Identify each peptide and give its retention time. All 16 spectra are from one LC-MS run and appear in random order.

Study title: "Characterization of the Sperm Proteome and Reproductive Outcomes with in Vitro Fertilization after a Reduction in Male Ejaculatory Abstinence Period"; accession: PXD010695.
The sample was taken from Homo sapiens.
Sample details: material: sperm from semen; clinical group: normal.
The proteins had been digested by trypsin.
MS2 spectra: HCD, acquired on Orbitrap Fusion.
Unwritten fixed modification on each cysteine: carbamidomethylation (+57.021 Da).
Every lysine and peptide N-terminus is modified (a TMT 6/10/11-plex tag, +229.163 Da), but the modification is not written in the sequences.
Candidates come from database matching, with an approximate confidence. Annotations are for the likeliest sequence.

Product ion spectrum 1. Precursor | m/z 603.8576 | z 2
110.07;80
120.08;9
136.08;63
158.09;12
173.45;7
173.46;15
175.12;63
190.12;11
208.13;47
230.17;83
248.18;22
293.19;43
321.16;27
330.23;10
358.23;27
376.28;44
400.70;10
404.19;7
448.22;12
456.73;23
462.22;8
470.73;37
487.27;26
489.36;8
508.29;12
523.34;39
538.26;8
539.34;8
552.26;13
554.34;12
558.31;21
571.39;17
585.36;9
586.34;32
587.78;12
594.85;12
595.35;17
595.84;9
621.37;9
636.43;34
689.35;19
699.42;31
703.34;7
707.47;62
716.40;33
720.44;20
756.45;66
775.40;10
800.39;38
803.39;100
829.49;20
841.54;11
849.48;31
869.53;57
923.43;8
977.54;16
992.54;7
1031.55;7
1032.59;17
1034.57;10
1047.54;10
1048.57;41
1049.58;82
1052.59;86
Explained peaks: y1 +R (175.12) | y4 +GLY (508.29) | y5 +L (621.37) | y6 +V (720.44) | y7 +E (849.48) | b1 +Q (358.23) | b2 +E (487.27) | b3 +V (586.34) | b4 +L (699.42) | b5 +G (756.45) | b6 +L (869.53) | b7 +Y (1032.59) | y1-NH3 (158.09) | y2-NH3 (321.16) | a1 (330.23) | a6 (841.54) | p-H2O^2+ (594.85) | p-NH3^2+ (595.35) | imm. Y (136.08) | cleaved tag (230.17)
Peptide matches:
#1 QEVLGLYR (confident)
Recorded at 23.1 min

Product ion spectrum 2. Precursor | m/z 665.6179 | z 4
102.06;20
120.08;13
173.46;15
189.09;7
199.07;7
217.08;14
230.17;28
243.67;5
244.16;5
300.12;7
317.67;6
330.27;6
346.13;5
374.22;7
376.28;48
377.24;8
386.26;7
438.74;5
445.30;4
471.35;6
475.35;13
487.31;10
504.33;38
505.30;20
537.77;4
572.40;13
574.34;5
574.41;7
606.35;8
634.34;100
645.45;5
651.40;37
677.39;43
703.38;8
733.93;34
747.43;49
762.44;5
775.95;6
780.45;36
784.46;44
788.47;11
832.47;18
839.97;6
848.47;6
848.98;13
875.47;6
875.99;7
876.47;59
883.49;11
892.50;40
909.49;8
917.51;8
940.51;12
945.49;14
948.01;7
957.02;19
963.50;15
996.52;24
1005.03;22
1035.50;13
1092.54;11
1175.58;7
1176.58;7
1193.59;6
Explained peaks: y1 +K (376.28) | y2 +Q (504.33) | y3 +F (651.40) | y4 +E (780.45) | y5 +E (909.49) | y6 +S (996.52) | y7^2+ +K (677.39) | y8^2+ +L (733.93) | y9^2+ +T (784.46) | y10^2+ +E (848.98) | y11^2+ +S (892.50) | y12^2+ +E (957.02) | b1 +F (377.24) | b2 +Q (505.30) | b3 +E (634.34) | b4 +L (747.43) | b5 +E (876.47) | b6 +S (963.50) | b7 +E (1092.54) | b8 +T (1193.59) | b10^2+ +LK (832.47) | b11^2+ +S (875.99) | b12^2+ +E (940.51) | b13^2+ +E (1005.03) | y2-NH3 (487.31) | y2-NH3^2+ (244.16) | y4-H2O (762.44) | y9-NH3^2+ (775.95) | y10-H2O^2+ (839.97) | y11-H2O^2+ (883.49) | y12-H2O^2+ (948.01) | b6-H2O (945.49) | b8-H2O (1175.58) | a3 (606.35) | a5 (848.47) | int ES-CO (189.09) | int ES-H2O (199.07) | int ES (217.08) | int ESE (346.13) | int KS (445.30) | int LK (471.35) | int TLK (572.40) | int KSE (574.34) | int KSEE (703.38) | imm. E (102.06) | imm. F (120.08) | cleaved tag (230.17) | b8-H2O isotope (1176.58)
Peptide matches:
#1 FQELESETLKSEEFQK (confident)
Recorded at 28.5 min

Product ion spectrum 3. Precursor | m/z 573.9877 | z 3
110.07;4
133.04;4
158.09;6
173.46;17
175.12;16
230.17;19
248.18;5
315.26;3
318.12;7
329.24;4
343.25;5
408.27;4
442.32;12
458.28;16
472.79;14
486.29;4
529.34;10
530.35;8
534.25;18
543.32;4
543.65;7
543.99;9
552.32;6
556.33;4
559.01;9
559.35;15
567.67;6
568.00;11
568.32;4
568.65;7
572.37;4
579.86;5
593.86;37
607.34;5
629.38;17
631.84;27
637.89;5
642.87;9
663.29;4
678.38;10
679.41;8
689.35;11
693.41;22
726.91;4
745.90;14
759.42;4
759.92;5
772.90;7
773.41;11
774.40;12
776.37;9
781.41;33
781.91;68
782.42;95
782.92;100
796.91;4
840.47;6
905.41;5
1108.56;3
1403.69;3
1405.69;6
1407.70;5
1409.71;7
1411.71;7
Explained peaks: y1 +R (175.12) | y4 +AQC (534.25) | y5 +E (663.29) | y6 +L (776.37) | y7 +E (905.41) | y8^2+ +K (631.84) | y9^2+ +D (689.35) | b1 +L (343.25) | b2 +D (458.28) | b3^2+ +K (408.27) | b4^2+ +E (472.79) | b5^2+ +L (529.34) | b6^2+ +E (593.86) | b7^2+ +A (629.38) | b8^2+ +Q (693.41) | y1-NH3 (158.09) | y2-NH3 (318.12) | a1 (315.26) | p-NH3^3+ (568.32) | imm. C(cam) (133.04) | cleaved tag (230.17) | p-NH3^3+ isotope (568.65)
Peptide matches:
#1 LDKELEAQCR (confident)
Recorded at 19.3 min

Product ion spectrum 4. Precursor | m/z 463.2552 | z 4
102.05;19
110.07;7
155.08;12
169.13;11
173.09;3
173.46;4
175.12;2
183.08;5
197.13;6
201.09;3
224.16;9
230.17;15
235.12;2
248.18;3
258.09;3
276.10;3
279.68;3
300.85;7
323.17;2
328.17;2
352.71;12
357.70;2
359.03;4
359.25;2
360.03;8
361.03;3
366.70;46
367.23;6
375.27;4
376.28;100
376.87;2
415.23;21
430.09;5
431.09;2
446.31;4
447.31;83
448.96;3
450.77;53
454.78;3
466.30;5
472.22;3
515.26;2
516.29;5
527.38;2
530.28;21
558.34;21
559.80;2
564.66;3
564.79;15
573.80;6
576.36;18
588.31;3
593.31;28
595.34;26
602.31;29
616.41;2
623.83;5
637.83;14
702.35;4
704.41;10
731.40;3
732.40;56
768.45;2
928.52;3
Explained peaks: y1 +K (376.28) | y2 +A (447.31) | y2^2+ (224.16) | y3 +E (576.36) | b1 +H (367.23) | b2 +V (466.30) | b3 +E (595.34) | b4 +H (732.40) | b4^2+ (366.70) | b5^2+ +P (415.23) | b6 +V (928.52) | b7^2+ +M (530.28) | b8^2+ +S (573.80) | b9^2+ +G (602.31) | b10^2+ +A (637.83) | b11^2+ +E (702.35) | y1-NH3 (359.25) | y3-H2O (558.34) | y3-H2O^2+ (279.68) | b4-H2O^2+ (357.70) | b8-H2O^2+ (564.79) | b9-H2O^2+ (593.31) | a4 (704.41) | int PV-CO (169.13) | int AE-CO (173.09) | int AE-H2O (183.08) | int PV (197.13) | int AE (201.09) | int HP (235.12) | int MSG-H2O (258.09) | int MSG (276.10) | int PVM (328.17) | int PVMSG (472.22) | imm. E (102.05) | imm. H (110.07) | cleaved tag (230.17)
Peptide matches:
#1 HVEHPVMSGAEAK (confident)
Recorded at 12.2 min

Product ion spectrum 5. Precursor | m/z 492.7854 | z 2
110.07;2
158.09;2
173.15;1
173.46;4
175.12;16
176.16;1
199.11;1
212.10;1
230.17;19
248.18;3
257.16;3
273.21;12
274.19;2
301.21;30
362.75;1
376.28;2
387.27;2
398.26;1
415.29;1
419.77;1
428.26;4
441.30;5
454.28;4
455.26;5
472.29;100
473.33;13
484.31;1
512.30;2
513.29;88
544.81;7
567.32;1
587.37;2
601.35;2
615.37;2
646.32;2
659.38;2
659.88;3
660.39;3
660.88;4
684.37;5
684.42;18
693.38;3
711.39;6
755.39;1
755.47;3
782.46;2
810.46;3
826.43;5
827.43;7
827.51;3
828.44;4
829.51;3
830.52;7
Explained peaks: y1 +R (175.12) | y2 +V (274.19) | y4 +PT (472.29) | y6 +PD (684.37) | b1 +A (301.21) | b2 +P (398.26) | b3 +D (513.29) | b5 +PT (711.39) | b6 +V (810.46) | y1-NH3 (158.09) | y2-NH3 (257.16) | y4-H2O (454.28) | y4-NH3 (455.26) | b5-H2O (693.38) | a1 (273.21) | a6 (782.46) | int PT (199.11) | cleaved tag (230.17)
Peptide matches:
#1 APDPTVR (probable)
Recorded at 12.3 min

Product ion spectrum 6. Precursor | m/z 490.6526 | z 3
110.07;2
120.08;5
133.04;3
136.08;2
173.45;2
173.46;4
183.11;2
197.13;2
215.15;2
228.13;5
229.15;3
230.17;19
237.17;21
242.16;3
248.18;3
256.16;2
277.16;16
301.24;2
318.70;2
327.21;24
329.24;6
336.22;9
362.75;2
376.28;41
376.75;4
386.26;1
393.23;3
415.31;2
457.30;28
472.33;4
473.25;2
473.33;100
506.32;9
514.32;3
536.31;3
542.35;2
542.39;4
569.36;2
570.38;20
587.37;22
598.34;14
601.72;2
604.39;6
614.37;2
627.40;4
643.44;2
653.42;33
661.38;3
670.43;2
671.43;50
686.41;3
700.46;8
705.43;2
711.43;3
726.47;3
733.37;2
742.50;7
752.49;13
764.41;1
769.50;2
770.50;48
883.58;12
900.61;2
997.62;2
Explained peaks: y1 +K (376.28) | y2 +P (473.33) | y2^2+ (237.17) | y3 +N (587.37) | y4 +L (700.46) | b1 +V (329.24) | b2 +Q (457.30) | b3 +I (570.38) | b4 +T (671.43) | b5 +V (770.50) | b6 +L (883.58) | b7 +N (997.62) | y3-H2O (569.36) | b4-H2O (653.42) | b5-H2O (752.49) | a1 (301.24) | a3 (542.39) | a4 (643.44) | a5 (742.50) | int LN (228.13) | cleaved tag (230.17)
Peptide matches:
#1 VQITVLNPK (confident)
Recorded at 25.5 min

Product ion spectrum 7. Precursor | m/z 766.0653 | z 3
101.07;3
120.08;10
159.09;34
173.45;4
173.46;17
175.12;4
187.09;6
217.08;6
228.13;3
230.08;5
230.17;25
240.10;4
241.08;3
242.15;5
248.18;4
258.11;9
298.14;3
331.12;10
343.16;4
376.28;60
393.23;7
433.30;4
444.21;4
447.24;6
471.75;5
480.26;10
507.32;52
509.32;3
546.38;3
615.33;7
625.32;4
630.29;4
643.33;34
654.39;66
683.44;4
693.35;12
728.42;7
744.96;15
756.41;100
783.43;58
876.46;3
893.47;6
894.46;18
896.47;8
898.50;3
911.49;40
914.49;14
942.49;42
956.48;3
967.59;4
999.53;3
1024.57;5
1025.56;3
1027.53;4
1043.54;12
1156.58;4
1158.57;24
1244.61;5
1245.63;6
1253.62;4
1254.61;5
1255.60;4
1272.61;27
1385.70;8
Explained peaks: y1 +K (376.28) | y2 +M (507.32) | y3 +F (654.39) | y4 +E (783.43) | y5 +Q (911.49) | y6 +L (1024.57) | b1 +Y (393.23) | b2 +S (480.26) | b3 +Y (643.33) | b4 +L (756.41) | b5 +W (942.49) | b6 +T (1043.54) | b7 +D (1158.57) | b8 +N (1272.61) | b9 +L (1385.70) | y5-H2O (893.47) | y5-NH3 (894.46) | y5-H2O^2+ (447.24) | b3-H2O (625.32) | a3 (615.33) | a4 (728.42) | a5 (914.49) | a8 (1244.61) | int TD (217.08) | int NL (228.13) | int DN (230.08) | int QE-H2O (240.10) | int LQ (242.15) | int QE (258.11) | int TDN (331.12) | int DNL (343.16) | int TDNL (444.21) | imm. Q (101.07) | imm. F (120.08) | imm. W (159.09) | cleaved tag (230.17) | a8 isotope (1245.63)
Peptide matches:
#1 YSYLWTDNLQEFMK (confident)
Recorded at 35.2 min

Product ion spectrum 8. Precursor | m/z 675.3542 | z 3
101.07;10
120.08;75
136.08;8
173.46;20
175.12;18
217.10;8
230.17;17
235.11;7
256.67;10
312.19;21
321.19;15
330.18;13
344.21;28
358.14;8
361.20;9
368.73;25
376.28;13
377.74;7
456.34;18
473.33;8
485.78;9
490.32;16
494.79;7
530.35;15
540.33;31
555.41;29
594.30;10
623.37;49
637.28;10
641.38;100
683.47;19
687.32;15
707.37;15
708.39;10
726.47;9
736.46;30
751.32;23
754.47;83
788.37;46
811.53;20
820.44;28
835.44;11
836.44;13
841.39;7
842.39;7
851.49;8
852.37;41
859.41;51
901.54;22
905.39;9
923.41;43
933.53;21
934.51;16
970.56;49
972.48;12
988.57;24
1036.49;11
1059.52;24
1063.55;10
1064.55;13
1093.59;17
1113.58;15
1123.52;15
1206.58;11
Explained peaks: y1 +R (175.12) | y2 +W (361.20) | y4 +EM(ox) (637.28) | y5 +N (751.32) | y6 +T (852.37) | y7 +A (923.41) | y8 +L (1036.49) | y9 +S (1123.52) | b1 +N (344.21) | b3 +PV (540.33) | b4 +T (641.38) | b5 +I (754.47) | b6 +F (901.54) | b7 +S (988.57) | y5-CH4SO (687.32) | y6-CH4SO (788.37) | y7-CH4SO (859.41) | y7-H2O (905.39) | y9-CH4SO (1059.52) | y10-CH4SO (1206.58) | b4-H2O (623.37) | b5-H2O (736.46) | b7-H2O (970.56) | a5 (726.47) | int FS-H2O (217.10) | int FS (235.11) | imm. F (120.08) | cleaved tag (230.17)
Peptide matches:
#1 NPVTIFSLATNEM(ox)WR (confident)
Recorded at 34.0 min

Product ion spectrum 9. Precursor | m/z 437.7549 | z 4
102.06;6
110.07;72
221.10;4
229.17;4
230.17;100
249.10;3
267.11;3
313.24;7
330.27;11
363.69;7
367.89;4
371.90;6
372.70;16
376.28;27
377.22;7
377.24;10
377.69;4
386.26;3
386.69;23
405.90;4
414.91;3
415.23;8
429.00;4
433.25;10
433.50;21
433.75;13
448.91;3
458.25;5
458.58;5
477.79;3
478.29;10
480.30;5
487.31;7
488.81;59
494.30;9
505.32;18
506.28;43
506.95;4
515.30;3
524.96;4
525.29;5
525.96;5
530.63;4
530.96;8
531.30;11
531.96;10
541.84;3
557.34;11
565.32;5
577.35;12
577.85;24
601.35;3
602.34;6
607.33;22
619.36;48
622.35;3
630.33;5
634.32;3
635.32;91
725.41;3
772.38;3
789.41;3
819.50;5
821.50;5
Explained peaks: y1 +K (376.28) | y2 +E (505.32) | y3 +N (619.36) | y4^2+ +K (488.81) | y5^2+ +H (557.34) | y5^3+ (371.90) | y6^3+ +E (414.91) | b1 +F (377.24) | b2 +E (506.28) | b3 +E (635.32) | b4 +H (772.38) | b4^2+ (386.69) | b5^2+ +K (565.32) | b5^3+ (377.22) | b6^2+ +N (622.35) | b6^3+ (415.23) | b7^3+ +E (458.25) | y2-H2O (487.31) | y3-H2O (601.35) | y3-NH3 (602.34) | y4-NH3^2+ (480.30) | b4-H2O^2+ (377.69) | a2 (478.29) | a3 (607.33) | p-H2O^4+ (433.25) | p-NH3^4+ (433.50) | int EH-H2O (249.10) | int EH (267.11) | imm. E (102.06) | imm. H (110.07) | cleaved tag (230.17) | p-NH3^4+ isotope (433.75) | b7^3+ isotope (458.58)
Peptide matches:
#1 FEEHKNEK (confident)
Recorded at 13.0 min

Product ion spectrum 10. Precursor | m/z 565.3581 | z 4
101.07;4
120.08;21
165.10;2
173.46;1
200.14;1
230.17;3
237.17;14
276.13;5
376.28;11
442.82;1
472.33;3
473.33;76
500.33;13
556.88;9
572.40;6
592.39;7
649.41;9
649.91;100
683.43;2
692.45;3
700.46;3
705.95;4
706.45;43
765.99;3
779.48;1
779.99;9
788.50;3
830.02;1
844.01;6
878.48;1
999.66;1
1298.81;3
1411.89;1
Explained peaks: y1 +K (376.28) | y2 +P (473.33) | y2^2+ (237.17) | y3 +V (572.40) | y4 +Q (700.46) | b4^2+ (442.82) | b5 +D (999.66) | b5^2+ (500.33) | b6^2+ +I (556.88) | b7^2+ +A (592.39) | b8 +D (1298.81) | b8^2+ (649.91) | b9 +L (1411.89) | b9^2+ (706.45) | b10^2+ +F (779.99) | b11^2+ +Q (844.01) | y4-NH3 (683.43) | int FQ (276.13) | imm. Q (101.07) | imm. F (120.08) | cleaved tag (230.17)
Peptide matches:
#1 KALLDIADLFQVPK (confident)
Recorded at 35.4 min

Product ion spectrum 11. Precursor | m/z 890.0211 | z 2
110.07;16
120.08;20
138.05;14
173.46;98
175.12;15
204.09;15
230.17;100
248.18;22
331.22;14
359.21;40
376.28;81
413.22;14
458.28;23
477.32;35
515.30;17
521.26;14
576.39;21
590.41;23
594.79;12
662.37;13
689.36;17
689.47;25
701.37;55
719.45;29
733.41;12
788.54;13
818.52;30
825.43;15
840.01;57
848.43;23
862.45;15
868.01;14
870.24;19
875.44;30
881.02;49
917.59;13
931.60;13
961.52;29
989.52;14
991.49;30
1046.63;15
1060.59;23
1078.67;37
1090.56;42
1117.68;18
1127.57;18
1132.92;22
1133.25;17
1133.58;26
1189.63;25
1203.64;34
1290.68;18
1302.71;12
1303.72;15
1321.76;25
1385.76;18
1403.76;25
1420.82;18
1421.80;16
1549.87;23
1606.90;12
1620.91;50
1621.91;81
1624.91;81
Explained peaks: y1 +K (376.28) | y2 +T (477.32) | y3 +V (576.39) | y4 +L (689.47) | y5 +V (788.54) | y6 +E (917.59) | y7 +E (1046.63) | y10 +GFA (1321.76) | y11 +V (1420.82) | b1 +E (359.21) | b2 +V (458.28) | b3 +G (515.30) | b4 +F (662.37) | b5 +A (733.41) | b6 +E (862.45) | b7 +E (991.49) | b8 +V (1090.56) | b9 +L (1203.64) | b10 +V (1302.71) | b11 +T (1403.76) | b11-H2O (1385.76) | a1 (331.22) | p-H2O^2+ (881.02) | imm. F (120.08) | cleaved tag (230.17) | b10 isotope (1303.72)
Peptide matches:
#1 EVGFAEEVLVTK (confident)
Recorded at 30.9 min

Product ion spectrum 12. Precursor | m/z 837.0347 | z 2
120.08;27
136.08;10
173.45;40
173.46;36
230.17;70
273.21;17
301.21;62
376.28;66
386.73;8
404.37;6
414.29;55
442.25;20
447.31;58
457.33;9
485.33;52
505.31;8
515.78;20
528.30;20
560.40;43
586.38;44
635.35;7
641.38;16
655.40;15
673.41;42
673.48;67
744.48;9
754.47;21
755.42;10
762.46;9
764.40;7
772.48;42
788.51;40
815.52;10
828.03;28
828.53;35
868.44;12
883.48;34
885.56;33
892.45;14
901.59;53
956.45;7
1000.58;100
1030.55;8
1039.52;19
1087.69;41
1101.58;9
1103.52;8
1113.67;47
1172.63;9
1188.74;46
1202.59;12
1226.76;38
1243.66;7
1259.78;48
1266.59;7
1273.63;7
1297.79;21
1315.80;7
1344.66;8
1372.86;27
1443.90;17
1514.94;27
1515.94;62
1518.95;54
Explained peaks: y1 +K (376.28) | y2 +A (447.31) | y3 +L (560.40) | y4 +I (673.48) | y5 +D (788.51) | y6 +L (901.59) | y8 +SV (1087.69) | y9 +T (1188.74) | y10 +A (1259.78) | y11 +L (1372.86) | b1 +A (301.21) | b2 +L (414.29) | b3 +A (485.33) | b4 +T (586.38) | b5 +S (673.41) | b6 +V (772.48) | b7 +L (885.56) | b8 +D (1000.58) | b9 +I (1113.67) | b10 +L (1226.76) | b11 +A (1297.79) | b5-H2O (655.40) | b6-H2O (754.47) | a1 (273.21) | a3 (457.33) | a6 (744.48) | p-H2O^2+ (828.03) | cleaved tag (230.17) | p-H2O^2+ isotope (828.53)
Peptide matches:
#1 ALATSVLDILAK (confident)
Recorded at 36.2 min

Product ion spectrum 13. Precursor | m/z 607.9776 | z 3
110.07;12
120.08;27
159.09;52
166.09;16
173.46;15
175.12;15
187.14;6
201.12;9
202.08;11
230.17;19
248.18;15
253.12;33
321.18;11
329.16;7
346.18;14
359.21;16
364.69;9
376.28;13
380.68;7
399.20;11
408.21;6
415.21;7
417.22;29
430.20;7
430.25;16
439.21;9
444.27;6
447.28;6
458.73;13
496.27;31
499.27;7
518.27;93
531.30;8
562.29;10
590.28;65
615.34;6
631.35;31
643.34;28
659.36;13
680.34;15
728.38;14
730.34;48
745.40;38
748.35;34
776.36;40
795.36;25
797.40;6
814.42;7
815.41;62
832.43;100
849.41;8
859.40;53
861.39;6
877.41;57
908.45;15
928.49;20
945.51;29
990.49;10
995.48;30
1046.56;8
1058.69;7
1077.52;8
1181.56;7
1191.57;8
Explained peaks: y1 +R (175.12) | y3 +GN (346.18) | y4 +A (417.22) | y5 +T (518.27) | y6 +I (631.35) | y7 +N (745.40) | y8 +S (832.43) | y9 +I (945.51) | y10 +T (1046.56) | b1 +E (359.21) | b2 +A (430.25) | b3 +C (590.28) | b4 +W (776.36) | b5 +T (877.41) | b6 +I (990.49) | b7 +S (1077.52) | b8 +N (1191.57) | y3-NH3 (329.16) | y7-NH3 (728.38) | y7-NH3^2+ (364.69) | y8-H2O (814.42) | y8-NH3 (815.41) | y8-NH3^2+ (408.21) | y9-NH3 (928.49) | b5-H2O (859.40) | a3 (562.29) | a5 (849.41) | int IS (201.12) | int SN (202.08) | imm. W (159.09) | cleaved tag (230.17)
Peptide matches:
#1 EACWTISNITAGNR (confident)
Recorded at 26.3 min

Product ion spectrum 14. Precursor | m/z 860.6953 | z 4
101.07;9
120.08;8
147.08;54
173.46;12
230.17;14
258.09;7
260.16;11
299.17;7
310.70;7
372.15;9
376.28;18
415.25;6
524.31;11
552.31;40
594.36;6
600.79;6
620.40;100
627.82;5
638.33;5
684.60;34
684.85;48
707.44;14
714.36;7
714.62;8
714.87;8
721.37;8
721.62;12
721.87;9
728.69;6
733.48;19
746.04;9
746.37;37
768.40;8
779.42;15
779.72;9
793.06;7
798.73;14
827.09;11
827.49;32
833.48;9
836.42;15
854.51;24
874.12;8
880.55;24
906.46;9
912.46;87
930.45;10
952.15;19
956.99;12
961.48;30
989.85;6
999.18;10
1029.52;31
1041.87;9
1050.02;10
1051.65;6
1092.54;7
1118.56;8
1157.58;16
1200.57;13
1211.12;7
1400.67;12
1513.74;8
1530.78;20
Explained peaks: y1 +Q (147.08) | y2 +L (260.16) | b3 +GAG (415.25) | b4 +H (552.31) | b9 (1200.57) | b9^2+ (600.79) | b10^2+ +K (779.42) | b13^2+ +PEE (956.99) | b13^3+ (638.33) | b14^2+ +W (1050.02) | b15^2+ +H (1118.56) | b15^3+ (746.04) | b16^3+ +T (779.72) | b17^3+ +G (798.73) | b18^3+ +L (836.42) | b19^3+ +L (874.12) | b20^3+ +D (912.46) | b21^3+ +F (961.48) | b22^3+ +L (999.18) | b23^3+ +Q (1041.87) | y3-H2O (299.17) | a4 (524.31) | imm. Q (101.07) | imm. F (120.08) | cleaved tag (230.17)
Peptide matches:
#1 GAGHPCYLDKPEEWHTGLLDFLQGLQ (confident)
Recorded at 34.5 min

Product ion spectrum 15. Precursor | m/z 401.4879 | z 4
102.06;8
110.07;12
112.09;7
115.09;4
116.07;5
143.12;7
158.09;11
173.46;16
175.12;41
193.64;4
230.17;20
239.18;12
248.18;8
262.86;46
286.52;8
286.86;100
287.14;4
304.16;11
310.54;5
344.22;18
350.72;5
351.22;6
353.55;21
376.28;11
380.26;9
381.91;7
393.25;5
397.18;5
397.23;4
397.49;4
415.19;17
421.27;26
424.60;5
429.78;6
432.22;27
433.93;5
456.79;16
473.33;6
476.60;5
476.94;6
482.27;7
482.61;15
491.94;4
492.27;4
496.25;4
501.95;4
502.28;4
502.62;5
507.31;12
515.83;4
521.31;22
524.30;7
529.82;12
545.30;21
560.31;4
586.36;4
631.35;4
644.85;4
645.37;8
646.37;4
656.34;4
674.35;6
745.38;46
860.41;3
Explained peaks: y1 +R (175.12) | y2 +E (304.16) | y3 +Q (432.22) | y4 +I (545.30) | y5 +E (674.35) | y6 +A (745.38) | y7 +D (860.41) | b1^2+ +R (193.64) | b3^2+ +KD (429.78) | b3^3+ (286.86) | b4^3+ +A (310.54) | b5^2+ +E (529.82) | b5^3+ (353.55) | b6^2+ +I (586.36) | b7^3+ +Q (433.93) | b8^3+ +E (476.94) | y1-NH3 (158.09) | y2-NH3 (287.14) | y3-NH3 (415.19) | y5-H2O (656.34) | b3-NH3^2+ (421.27) | b4-NH3^2+ (456.79) | b5-NH3^2+ (521.31) | p-NH3^4+ (397.23) | imm. E (102.06) | imm. R-NH3 (112.09) | cleaved tag (230.17) | p-NH3^4+ isotope (397.49)
Peptide matches:
#1 RKDAEIQER (confident)
Recorded at 10.0 min

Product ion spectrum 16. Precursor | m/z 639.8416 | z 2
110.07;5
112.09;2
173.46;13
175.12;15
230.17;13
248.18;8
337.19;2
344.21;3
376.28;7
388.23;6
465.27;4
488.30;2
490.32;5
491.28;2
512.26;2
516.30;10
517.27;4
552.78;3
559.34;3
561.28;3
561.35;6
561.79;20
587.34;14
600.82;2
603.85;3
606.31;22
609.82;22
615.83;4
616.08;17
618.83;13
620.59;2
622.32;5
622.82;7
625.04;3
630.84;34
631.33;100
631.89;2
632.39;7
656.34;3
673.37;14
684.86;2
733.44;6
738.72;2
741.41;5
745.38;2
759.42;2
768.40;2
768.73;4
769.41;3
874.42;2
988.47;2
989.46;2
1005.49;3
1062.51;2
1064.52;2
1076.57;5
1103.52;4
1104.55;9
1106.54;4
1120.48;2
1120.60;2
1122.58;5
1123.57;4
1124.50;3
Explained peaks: y1 +R (175.12) | y3 +NV (388.23) | y4 +E (517.27) | y5 +R (673.37) | y5^2+ (337.19) | b1 +N (344.21) | b2 +F (491.28) | b3 +D (606.31) | b6 +REN (1005.49) | b7 +V (1104.55) | y5-NH3 (656.34) | b4-NH3 (745.38) | b5-NH3 (874.42) | b6-NH3 (988.47) | p-H2O^2+ (630.84) | p-NH3^2+ (631.33) | imm. R-NH3 (112.09) | cleaved tag (230.17) | b6-NH3 isotope (989.46)
Peptide matches:
#1 NFDRENVR (confident)
Recorded at 11.9 min